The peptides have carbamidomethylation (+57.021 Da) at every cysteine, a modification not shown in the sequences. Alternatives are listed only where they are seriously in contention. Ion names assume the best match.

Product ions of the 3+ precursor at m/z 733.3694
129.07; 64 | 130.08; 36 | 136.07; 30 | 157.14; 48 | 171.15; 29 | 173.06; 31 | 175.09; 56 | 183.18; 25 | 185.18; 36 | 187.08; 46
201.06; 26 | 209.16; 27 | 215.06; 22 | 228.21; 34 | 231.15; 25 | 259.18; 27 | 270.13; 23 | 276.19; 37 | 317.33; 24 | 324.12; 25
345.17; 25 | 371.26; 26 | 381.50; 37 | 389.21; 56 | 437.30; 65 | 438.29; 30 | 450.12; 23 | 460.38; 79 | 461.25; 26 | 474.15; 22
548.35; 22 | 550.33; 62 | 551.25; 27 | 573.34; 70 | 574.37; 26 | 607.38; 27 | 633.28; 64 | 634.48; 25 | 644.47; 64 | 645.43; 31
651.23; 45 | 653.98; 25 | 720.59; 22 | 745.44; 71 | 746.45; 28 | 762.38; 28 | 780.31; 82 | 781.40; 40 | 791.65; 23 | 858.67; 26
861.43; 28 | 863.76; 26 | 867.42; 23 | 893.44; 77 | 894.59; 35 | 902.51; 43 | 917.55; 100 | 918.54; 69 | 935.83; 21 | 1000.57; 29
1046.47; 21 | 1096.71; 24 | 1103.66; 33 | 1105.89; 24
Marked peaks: y1 (175.09), y2 (276.19), y3 (389.21), y4 (460.38), y5 (573.34), y6 (644.47), y7 (745.44), y9 (917.55), y10 (1046.47), y11 (1103.66), b2 (209.16), b3 (324.12), b4 (437.30), b5 (550.33), b6 (651.23), b7 (780.31), b8 (893.44), b10^2+ (548.35), y1-18 (157.14), y2-17 (259.18), y3-18 (371.26), b6-18 (633.28), b7-18 (762.38), y4 iso1 (461.25), b5 iso1 (551.25), y5 iso1 (574.37), y6 iso1 (645.43), y7 iso1 (746.45), b7 iso1 (781.40), b8 iso1 (894.59), y9 iso1 (918.54)
Assignment: HADLLTELSDGEGDTALALTR (very strong, 99%)
Modifications: none
Molecular formula: C92H152N26O36
Calculated mass: 2197.0863 Da
Explained intensity: 61%
Precursor neutral mass: 2197.086 Da
Order not shown by the fragments: H1-A2, S9-D10, G13-D14

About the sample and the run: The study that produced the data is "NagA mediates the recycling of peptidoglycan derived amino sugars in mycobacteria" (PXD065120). This one is from Mycolicibacterium smegmatis. Experimental condition: material: whole cells; medium: Middlebrook 7H9; time: mid-exponential phase (OD600 0.8); genotype: wild type. Digestion: trypsin. The experiment used Orbitrap Fusion as its mass spectrometer. Low-resolution MS/MS; allow 0.5 m/z on fragment masses.